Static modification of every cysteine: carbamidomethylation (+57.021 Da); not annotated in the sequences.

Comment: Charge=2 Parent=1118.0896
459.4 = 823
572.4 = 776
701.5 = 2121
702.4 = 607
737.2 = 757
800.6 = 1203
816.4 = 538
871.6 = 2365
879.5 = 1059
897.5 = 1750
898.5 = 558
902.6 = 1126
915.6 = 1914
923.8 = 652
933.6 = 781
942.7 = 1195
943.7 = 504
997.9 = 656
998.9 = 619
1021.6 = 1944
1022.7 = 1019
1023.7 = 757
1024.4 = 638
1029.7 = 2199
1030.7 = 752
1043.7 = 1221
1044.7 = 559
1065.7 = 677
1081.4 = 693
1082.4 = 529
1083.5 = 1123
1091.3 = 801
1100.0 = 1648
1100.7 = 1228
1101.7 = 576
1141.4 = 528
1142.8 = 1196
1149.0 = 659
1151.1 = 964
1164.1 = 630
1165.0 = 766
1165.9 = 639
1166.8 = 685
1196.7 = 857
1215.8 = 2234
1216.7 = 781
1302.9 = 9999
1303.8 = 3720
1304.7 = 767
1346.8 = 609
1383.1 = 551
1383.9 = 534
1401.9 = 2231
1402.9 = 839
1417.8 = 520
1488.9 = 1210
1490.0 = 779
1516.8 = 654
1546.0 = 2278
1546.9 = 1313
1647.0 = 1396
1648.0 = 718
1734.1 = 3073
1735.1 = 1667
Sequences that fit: {"AETSISTGSVSVSSAAVELAQLK": "99%"}
Mods: none | Precursor error: +0.2 ppm | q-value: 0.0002 | Taxon: Chlamydomonas reinhardtii | Observed mass: 2234.165 Da
Fragment matches: 1302.9 [y13]; 1303.8 [y13 isotope]; 1734.1 [y18]; 871.6 [y8]; 1546.0 [y16]; 1215.8 [y12]; 1401.9 [y14]; 1029.7 [y10]; 701.5 [y6]; 915.6 [b10-H2O]; 1735.1 [y18 isotope]; 1647.0 [y17]; 1546.9 [y16 isotope]; 1488.9 [y15]; 800.6 [y7]; 942.7 [y9]; 1402.9 [y14 isotope]; 459.4 [y4]; 933.6 [b10]; 1216.7 [y12 isotope]; 1490.0 [y15 isotope]; 572.4 [y5]; 1030.7 [y10 isotope]; 1648.0 [y17 isotope]; 1516.8 [b17-H2O]; 1346.8 [b15-H2O]; 702.4 [y6 isotope]; 816.4 [b9-H2O]; 1417.8 [b16-H2O]; 943.7 [y9 isotope]

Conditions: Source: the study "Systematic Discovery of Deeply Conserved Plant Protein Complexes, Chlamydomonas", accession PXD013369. The origin of the sample is Chlamydomonas reinhardtii. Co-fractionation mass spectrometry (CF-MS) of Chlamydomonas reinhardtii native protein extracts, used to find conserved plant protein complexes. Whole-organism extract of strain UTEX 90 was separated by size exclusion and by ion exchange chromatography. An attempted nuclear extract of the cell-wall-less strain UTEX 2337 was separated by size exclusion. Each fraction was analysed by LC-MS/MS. Recorded for this sample: run type: fraction series; strain: UTEX 2337 (cell wall-less); material: whole cells; extract: nuclear extract (CelLytic PN kit); method: size exclusion fractionation (BioSep-SEC-s4000), Orbitrap Fusion; fraction: 27. The peptides come from proteins digested with trypsin. Fragment tolerance: 0.5 m/z.